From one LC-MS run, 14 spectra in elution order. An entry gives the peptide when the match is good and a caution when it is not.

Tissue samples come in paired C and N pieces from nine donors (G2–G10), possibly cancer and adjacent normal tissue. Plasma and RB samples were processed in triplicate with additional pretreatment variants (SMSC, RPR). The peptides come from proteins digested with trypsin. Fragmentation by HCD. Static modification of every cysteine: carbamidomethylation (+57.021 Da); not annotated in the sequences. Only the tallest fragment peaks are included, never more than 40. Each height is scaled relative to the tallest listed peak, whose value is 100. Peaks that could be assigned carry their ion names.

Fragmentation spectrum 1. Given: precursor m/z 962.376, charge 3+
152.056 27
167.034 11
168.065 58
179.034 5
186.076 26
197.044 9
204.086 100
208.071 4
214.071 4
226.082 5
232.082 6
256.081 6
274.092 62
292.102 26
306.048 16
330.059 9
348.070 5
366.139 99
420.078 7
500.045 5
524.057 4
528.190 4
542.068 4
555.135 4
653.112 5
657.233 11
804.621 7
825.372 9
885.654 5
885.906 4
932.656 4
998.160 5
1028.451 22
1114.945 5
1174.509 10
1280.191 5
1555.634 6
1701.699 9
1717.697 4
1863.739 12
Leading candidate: not identified
Neutral mass: 2884.106 Da

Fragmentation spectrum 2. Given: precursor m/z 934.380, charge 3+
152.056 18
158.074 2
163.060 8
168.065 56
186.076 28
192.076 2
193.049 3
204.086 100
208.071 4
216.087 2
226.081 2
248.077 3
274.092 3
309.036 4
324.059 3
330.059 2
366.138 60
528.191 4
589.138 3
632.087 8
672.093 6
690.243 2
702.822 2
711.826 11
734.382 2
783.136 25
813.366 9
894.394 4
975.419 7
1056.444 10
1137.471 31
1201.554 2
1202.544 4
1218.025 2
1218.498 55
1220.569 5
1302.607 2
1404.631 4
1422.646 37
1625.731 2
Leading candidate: unknown
Neutral mass: 2800.118 Da

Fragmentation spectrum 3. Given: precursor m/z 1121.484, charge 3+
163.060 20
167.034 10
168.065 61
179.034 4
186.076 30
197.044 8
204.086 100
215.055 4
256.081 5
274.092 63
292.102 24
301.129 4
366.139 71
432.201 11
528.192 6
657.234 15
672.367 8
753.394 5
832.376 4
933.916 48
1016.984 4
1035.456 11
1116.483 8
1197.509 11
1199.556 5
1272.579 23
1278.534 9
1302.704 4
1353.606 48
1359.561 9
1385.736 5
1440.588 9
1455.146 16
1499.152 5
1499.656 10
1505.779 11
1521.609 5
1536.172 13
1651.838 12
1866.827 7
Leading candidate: no reliable match
Neutral mass: 3361.430 Da

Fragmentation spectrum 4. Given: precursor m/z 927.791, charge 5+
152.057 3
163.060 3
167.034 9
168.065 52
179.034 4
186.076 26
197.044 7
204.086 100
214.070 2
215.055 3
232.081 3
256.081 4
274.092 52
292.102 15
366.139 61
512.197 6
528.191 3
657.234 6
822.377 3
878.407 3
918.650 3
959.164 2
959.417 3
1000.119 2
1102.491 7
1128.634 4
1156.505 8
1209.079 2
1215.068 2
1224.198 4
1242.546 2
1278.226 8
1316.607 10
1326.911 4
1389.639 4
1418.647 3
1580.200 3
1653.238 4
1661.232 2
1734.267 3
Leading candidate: no peptide assigned
Neutral mass: 4633.919 Da

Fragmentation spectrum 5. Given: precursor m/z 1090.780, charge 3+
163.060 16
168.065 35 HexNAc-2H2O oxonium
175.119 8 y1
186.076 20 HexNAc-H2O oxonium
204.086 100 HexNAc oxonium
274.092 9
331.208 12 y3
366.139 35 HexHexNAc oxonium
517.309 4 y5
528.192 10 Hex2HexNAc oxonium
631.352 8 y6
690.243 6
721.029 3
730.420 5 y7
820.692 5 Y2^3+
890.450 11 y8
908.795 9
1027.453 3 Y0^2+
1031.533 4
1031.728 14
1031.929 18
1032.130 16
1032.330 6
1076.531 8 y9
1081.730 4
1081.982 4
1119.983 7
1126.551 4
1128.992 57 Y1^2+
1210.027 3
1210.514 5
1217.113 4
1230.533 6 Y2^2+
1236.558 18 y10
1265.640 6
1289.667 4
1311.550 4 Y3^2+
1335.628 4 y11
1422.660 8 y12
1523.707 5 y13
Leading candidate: QCNQTSVCWCVNSVGVR with an N-glycan of about 1216 Da, composition not settled, probability 90%
Neutral mass: 3269.318 Da

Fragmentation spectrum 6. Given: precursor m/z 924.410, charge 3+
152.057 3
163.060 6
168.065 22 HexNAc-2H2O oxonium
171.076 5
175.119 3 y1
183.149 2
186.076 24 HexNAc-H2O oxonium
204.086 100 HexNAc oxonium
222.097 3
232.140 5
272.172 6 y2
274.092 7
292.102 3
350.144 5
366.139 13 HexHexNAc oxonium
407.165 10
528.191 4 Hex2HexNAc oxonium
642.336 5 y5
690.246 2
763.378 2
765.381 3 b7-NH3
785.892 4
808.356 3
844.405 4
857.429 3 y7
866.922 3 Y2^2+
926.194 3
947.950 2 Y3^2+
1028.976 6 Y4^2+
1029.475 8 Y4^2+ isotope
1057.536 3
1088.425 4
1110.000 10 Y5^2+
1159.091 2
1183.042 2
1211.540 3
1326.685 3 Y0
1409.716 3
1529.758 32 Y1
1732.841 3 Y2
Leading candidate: LENITNPWSPR carrying about 1445 Da of N-glycan of unsettled composition, probability 90%
Neutral mass: 2770.208 Da

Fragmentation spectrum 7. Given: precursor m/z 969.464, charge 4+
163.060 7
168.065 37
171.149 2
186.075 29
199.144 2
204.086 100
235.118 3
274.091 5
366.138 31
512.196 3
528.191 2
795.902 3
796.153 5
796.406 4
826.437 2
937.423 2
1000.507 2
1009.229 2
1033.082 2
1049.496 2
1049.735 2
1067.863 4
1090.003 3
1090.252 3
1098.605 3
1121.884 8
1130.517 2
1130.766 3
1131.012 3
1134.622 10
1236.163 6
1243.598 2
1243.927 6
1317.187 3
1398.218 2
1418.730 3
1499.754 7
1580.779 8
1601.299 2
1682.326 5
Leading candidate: unknown
Neutral mass: 3873.827 Da

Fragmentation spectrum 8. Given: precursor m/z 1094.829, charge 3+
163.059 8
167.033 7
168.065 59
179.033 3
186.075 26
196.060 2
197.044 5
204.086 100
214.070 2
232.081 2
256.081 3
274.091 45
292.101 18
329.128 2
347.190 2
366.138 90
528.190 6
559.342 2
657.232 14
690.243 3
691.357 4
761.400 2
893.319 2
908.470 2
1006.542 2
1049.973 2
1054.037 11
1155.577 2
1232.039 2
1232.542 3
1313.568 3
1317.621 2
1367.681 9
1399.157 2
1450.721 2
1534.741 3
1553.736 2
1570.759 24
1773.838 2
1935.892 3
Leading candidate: unknown
Neutral mass: 3281.465 Da

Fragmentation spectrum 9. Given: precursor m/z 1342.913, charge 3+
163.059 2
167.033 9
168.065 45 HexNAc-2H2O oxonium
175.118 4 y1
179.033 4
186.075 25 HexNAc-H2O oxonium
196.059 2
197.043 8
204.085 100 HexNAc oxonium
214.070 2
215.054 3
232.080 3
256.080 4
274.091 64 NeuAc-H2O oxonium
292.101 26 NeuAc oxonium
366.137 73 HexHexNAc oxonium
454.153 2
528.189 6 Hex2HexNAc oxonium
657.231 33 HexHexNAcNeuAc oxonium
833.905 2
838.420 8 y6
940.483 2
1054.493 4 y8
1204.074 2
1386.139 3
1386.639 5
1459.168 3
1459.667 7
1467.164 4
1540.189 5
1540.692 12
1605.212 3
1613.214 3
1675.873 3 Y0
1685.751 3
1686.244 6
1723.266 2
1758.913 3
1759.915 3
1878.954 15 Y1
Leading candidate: VLPVN(HexNAc4Hex5Fuc1NeuAc2)VTDYCQLVR, probability 90%
Neutral mass: 4025.717 Da

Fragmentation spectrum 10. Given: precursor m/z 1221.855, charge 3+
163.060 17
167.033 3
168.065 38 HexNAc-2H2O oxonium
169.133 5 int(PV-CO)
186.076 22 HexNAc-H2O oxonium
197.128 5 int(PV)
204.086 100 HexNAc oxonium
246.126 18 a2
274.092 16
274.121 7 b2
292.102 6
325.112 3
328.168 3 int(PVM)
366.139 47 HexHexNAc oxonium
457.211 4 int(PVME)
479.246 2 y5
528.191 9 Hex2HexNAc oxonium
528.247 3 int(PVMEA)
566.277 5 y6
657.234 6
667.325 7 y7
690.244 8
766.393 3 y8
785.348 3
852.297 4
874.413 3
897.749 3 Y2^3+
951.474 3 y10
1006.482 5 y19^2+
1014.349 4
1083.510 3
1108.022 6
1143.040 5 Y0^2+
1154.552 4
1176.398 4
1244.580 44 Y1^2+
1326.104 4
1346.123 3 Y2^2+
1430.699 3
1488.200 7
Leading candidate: CIPVMEAQEYIANVTSSSSAK, glycosylated (about 1378 Da of glycan, composition uncertain), probability 90%
Neutral mass: 3662.543 Da

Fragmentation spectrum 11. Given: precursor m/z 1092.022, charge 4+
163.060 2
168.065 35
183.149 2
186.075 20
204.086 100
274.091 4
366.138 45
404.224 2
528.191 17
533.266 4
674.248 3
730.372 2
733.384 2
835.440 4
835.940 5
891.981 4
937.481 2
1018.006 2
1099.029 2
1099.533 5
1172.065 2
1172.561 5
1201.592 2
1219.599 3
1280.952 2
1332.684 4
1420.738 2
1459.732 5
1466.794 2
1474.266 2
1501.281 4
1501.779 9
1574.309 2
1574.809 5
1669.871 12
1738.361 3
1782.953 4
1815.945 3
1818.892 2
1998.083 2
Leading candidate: none found
Neutral mass: 4364.059 Da

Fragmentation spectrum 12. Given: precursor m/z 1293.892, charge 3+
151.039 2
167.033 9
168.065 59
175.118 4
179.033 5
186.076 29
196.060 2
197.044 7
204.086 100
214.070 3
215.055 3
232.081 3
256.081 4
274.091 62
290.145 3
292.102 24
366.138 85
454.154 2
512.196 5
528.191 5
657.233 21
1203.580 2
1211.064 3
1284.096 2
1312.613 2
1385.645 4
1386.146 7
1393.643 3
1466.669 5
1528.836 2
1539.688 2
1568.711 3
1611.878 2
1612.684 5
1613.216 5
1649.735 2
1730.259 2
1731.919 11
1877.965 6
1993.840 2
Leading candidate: unassigned
Neutral mass: 3878.654 Da

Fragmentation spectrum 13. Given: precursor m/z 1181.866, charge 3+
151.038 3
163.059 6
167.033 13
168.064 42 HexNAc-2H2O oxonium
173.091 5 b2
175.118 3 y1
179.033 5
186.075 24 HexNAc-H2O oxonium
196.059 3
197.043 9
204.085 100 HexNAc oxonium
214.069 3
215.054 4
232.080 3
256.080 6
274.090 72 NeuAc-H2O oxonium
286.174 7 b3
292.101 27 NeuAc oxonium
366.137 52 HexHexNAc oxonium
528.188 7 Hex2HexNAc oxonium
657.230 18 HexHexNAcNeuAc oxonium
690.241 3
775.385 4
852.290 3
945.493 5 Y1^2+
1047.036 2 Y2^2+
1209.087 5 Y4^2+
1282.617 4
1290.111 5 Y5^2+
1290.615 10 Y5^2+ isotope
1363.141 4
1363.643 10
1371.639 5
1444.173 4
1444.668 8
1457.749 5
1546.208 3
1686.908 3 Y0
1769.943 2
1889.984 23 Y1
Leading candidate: TALFPDLLAQGN(HexNAc3Hex5Fuc1NeuAc1)ASLR, probability 90%
Neutral mass: 3542.576 Da

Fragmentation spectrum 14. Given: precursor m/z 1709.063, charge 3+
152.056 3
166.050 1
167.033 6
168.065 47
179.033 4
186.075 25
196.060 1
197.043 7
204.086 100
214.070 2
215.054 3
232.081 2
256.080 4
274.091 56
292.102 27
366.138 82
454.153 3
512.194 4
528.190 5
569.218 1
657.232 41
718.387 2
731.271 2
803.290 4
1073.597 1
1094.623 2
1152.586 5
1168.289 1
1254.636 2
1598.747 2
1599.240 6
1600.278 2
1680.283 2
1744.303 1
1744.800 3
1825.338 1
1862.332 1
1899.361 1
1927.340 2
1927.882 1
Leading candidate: unidentified
Neutral mass: 5124.167 Da